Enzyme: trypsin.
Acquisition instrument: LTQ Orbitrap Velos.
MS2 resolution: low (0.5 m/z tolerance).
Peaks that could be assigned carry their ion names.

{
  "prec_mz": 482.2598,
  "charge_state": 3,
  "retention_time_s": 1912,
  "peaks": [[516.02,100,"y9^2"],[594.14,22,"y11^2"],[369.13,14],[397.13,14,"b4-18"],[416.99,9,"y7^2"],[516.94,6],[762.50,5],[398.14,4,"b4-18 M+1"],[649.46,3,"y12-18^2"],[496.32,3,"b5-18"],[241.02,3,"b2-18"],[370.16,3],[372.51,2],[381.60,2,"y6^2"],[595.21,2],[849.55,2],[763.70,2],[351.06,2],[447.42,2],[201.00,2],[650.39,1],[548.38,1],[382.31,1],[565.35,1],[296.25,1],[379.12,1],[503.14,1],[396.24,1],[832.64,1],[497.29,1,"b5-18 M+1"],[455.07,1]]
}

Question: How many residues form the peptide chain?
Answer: The peptide has 13 residues.

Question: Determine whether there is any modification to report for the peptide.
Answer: No reportable modification.

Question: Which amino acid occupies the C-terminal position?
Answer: K (lysine).

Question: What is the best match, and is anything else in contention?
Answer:
#1 EEGVVVAEESIRK [99%]

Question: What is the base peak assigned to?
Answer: It is y9^2 at m/z 516.02: the last 9 residues (VVAEESIRK), charge 2+.

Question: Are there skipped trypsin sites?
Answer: It contains 1, located after R12.

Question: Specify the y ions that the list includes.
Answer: y6, y7, y9 and y11.

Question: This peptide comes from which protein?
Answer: Ig-like domain-containing protein (A0A8V0XEJ5), residues 204 to 216.